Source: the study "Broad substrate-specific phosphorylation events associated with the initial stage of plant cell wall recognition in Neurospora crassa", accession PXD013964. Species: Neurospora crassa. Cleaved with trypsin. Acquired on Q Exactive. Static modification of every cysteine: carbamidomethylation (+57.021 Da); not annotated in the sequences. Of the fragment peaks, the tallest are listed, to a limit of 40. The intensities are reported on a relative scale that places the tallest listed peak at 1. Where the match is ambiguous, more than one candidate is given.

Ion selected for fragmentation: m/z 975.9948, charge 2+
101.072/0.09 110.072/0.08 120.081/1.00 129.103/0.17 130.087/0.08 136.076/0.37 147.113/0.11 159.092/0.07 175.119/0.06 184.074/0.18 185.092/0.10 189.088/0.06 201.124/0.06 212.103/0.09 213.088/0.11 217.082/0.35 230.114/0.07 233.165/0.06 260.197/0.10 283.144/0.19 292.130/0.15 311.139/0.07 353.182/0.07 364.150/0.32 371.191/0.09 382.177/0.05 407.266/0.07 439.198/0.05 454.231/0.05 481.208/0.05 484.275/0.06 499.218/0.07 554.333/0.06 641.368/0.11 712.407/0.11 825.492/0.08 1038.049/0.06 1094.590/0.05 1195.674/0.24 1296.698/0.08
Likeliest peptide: TDFYQTPSSVIASFFLK, 99%
Chemical formula: C93H135N19O27
Theoretical neutral mass: 1949.9775 Da
Precursor error: -1.2 ppm
Bonds covered: 10 of 16
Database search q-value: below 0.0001
Taxon: Neurospora crassa
Precursor neutral mass: 1949.975 Da
Fragment matches: [(147.113, "y1"), (260.197, "y2"), (407.266, "y3"), (554.333, "y4"), (641.368, "y5"), (712.407, "y6"), (825.492, "y7"), (1195.674, "y11"), (217.082, "b2"), (364.150, "b3"), (129.103, "y1-H2O"), (130.087, "y1-NH3"), (189.088, "a2"), (185.092, "internal-PS"), (212.103, "internal-QT-H2O"), (230.114, "internal-QT"), (283.144, "internal-FY-CO"), (292.130, "internal-YQ"), (311.139, "internal-FY"), (371.191, "internal-PSSV"), (382.177, "internal-SFF"), (439.198, "internal-FYQ"), (484.275, "internal-PSSVI"), (101.072, "imm Q"), (120.081, "imm F"), (136.076, "imm Y")]